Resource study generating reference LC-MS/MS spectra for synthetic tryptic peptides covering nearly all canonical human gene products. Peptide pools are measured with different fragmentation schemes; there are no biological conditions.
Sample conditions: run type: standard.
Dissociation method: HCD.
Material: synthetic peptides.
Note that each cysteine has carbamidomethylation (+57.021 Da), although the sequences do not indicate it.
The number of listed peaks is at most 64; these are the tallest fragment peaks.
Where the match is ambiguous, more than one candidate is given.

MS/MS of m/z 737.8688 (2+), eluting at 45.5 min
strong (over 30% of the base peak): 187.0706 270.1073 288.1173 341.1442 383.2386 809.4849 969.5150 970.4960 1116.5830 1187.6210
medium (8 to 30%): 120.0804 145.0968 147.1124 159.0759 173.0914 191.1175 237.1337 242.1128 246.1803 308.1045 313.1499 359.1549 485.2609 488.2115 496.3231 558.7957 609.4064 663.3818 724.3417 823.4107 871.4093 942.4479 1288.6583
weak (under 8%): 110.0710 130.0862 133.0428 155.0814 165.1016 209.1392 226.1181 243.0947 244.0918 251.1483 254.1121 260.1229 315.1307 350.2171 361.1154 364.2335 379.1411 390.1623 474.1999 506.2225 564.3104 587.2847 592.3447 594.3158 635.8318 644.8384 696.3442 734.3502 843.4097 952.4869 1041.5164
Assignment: DATAFCAELLHVK
P(correct): 99%
Modified residues: only the fixed ones
Chemical formula: C65H103N17O20S
Calculated monoisotopic mass: 1473.7286 Da
Order not shown by the fragments: D1-A2, A7-E8
Annotation: 110.0710: immonium H, 120.0804: immonium F, 130.0862: y1-NH3, 133.0428: immonium C(cam), 145.0968: internal AT-CO, 147.1124: y1, 155.0814: internal AT-H2O, 159.0759: a2, 173.0914: internal AT, 187.0706: b2, 209.1392: internal HV-CO, 237.1337: internal HV, 246.1803: y2, 251.1483: internal LH, 260.1229: a3, 270.1073: b3-H2O, 288.1173: b3, 308.1045: internal FC, 341.1442: b4-H2O, 350.2171: internal LHV, 359.1549: b4, 361.1154: internal CAE, 364.2335: internal LLH, 379.1411: internal AFC, 383.2386: y3, 474.1999: internal CAEL, 485.2609: y8^2, 488.2115: b5-H2O, 496.3231: y4, 506.2225: b5, 558.7957: y9^2, 594.3158: y10^2, 609.4064: y5, 635.8318: y11-H2O^2, 644.8384: y11^2, 809.4849: y7, 952.4869: y8-NH3, 969.5150: y8, 1116.5830: y9, 1187.6210: y10, 1288.6583: y11